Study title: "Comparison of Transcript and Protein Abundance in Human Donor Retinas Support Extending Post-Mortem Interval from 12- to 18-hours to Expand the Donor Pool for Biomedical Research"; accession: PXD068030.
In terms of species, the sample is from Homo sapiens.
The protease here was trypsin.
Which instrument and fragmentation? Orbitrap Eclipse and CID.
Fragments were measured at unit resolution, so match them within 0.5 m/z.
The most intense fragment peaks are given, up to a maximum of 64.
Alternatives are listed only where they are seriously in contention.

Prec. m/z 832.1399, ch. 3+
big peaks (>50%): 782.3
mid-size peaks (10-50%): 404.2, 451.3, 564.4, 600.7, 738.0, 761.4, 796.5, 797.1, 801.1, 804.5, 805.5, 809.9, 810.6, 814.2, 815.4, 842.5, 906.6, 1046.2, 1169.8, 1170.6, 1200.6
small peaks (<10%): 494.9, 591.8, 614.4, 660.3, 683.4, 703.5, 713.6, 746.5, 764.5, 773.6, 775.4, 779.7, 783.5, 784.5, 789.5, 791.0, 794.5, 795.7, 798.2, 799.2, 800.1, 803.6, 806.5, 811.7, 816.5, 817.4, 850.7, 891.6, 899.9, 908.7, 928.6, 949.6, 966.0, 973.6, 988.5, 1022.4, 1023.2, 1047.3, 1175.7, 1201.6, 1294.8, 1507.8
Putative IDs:
1. [TMTpro]-VPIVEPEILPDGDHDLK[TMTpro], 99%
PTMs: a TMTpro tag on the N-terminus and a TMTpro tag on K17; Bonds covered: 11 of 16; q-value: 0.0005; Measured neutral mass: 2493.398 Da; Specificity: one end was not made by the enzyme
Peak annotations: {"782.3": "b12^2+", "1046.2": "y16^2+", "600.7": "y8^2+", "1200.6": "y8", "451.3": "y1", "842.5": "b5", "404.2": "b1", "564.4": "y2", "713.6": "b4 or y10^2+", "816.5": "y4", "1022.4": "b16^2+", "773.6": "b12-H2O^2+", "1201.6": "y8 13C", "908.7": "b14^2+", "1294.8": "b9", "614.4": "b3", "891.6": "y13^2+", "494.9": "y6^2+", "988.5": "y6", "966.0": "b15^2+"}